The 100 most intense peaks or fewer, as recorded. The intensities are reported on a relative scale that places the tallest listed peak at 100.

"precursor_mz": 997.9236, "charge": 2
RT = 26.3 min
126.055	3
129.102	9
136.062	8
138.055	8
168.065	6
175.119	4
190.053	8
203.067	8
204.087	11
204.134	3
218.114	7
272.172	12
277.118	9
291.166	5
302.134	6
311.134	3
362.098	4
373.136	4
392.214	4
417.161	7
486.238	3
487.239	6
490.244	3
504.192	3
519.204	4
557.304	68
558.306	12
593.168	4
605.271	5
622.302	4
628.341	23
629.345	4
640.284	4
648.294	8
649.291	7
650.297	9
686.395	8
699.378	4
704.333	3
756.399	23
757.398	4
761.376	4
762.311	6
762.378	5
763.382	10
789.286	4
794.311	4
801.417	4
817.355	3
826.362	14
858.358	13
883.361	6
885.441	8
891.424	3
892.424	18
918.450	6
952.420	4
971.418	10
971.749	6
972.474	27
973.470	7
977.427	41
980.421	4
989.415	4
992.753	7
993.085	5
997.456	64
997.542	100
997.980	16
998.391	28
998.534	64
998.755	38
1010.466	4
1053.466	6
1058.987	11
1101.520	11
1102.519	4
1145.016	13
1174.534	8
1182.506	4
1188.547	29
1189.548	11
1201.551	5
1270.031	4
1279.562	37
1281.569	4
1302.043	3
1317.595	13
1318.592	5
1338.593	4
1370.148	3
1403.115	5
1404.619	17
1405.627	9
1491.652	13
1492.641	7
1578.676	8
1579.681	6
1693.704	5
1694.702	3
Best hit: SDVDSSSESESEGAAPSTPR, 0.99
Modifications: none
Elemental formula: C77H123N23O39
Backbone bonds with an ion: 16 of 19
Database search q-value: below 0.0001
Organism: Mus musculus
Measured neutral mass: 1993.833 Da
Stretches of unproven order: S1-D2, P16-T18
Annotated peaks:
175.119 y1
203.067 b2
272.172 y2
302.134 b3
417.161 b4
504.192 b5
557.304 y5
558.306 y5 isotope
628.341 y6
629.345 y6 isotope
650.297 y13-H2O^2+
699.378 y7
756.399 y8
757.398 y8 isotope
789.286 b8-H2O
885.441 y9
972.474 y10
973.470 y10 isotope
989.415 precursor-NH3^2+
1101.520 y11
1102.519 y11 isotope
1188.547 y12
1189.548 y12 isotope
1317.595 y13
1318.592 y13 isotope
1404.619 y14
1405.627 y14 isotope
1491.652 y15
1578.676 y16
1579.681 y16 isotope
1693.704 y17
1694.702 y17 isotope

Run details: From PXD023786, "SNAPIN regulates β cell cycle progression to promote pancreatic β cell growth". The sample was prepared from Mus musculus. Sample details: strain: Min6; material: pancreatic beta cell line cells; treatment: anti-Flag pull-down; extract: Flag immunoprecipitation eluate. Protein cleavage by trypsin. Instrument = Orbitrap Fusion Lumos; fragmentation = HCD.